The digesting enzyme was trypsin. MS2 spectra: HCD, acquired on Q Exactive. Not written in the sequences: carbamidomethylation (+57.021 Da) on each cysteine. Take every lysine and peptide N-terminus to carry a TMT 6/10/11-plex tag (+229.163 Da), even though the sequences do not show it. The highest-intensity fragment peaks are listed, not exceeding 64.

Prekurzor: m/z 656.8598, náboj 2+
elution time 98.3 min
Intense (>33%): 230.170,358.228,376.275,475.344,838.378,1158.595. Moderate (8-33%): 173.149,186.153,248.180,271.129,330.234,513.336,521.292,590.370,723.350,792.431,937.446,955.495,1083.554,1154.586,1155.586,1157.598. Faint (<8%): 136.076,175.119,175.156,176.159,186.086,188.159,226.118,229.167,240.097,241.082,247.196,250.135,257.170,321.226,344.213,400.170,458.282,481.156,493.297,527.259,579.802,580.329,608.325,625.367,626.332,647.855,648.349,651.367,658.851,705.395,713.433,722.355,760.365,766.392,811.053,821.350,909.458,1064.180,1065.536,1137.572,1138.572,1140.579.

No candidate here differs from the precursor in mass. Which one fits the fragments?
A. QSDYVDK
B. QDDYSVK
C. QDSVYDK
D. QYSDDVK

Option D.

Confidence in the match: 99%
Peak identities:
imm Y: 136.076
tag ion: 230.170
a1: 330.234
b1: 358.228
y1: 376.275
y2: 475.344
internal-YSDD: 481.156
a2: 493.297
b2: 521.292
a3: 580.329
y3: 590.370
b3: 608.325
precursor-18^2: 647.855
precursor-17^2: 648.349
y4: 705.395
b4: 723.350
y5: 792.431
b5-17: 821.350
b5: 838.378
b6: 937.446
y6: 955.495